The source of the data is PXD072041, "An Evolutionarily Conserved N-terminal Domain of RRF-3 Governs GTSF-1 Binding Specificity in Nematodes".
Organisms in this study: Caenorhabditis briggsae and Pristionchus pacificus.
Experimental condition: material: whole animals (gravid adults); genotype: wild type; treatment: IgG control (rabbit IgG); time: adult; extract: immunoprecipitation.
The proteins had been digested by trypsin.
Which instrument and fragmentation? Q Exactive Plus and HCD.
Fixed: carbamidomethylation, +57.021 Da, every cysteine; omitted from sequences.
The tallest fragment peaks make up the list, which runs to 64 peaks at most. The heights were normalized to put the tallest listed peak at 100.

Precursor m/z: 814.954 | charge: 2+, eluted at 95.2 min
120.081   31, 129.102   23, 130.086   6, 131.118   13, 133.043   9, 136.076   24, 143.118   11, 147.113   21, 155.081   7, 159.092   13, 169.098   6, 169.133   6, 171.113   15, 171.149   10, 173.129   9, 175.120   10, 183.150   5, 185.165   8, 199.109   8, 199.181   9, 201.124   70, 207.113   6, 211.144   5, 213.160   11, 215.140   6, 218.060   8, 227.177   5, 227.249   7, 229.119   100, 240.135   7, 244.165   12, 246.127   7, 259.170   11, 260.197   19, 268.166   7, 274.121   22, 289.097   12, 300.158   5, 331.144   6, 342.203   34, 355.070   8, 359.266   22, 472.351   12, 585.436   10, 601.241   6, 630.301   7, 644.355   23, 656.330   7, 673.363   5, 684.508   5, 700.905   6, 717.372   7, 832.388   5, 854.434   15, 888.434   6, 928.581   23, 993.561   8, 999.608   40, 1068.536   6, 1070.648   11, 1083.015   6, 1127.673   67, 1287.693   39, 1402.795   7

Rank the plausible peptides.
DILCGAADEVLIVLK
Confidence in the match: 0.99
Runners-up: nothing close

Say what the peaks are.
129.102 y1-H2O; 130.086 y1-NH3; 133.043 Imm-C(cam); 147.113 y1; 185.165 internal VL-CO; 199.181 internal IL-CO; 201.124 a2; 213.160 internal VL; 218.060 internal CG; 227.177 internal IL; 229.119 b2; 246.127 internal LC-CO; 260.197 y2; 274.121 internal LC; 289.097 internal CGA; 331.144 internal LCG; 342.203 b3; 359.266 y3; 472.351 y4; 585.436 y5; 630.301 b6; 644.355 y12++; 684.508 y6; 700.905 y13++; 928.581 y8; 999.608 y9; 1070.648 y10; 1127.673 y11; 1287.693 y12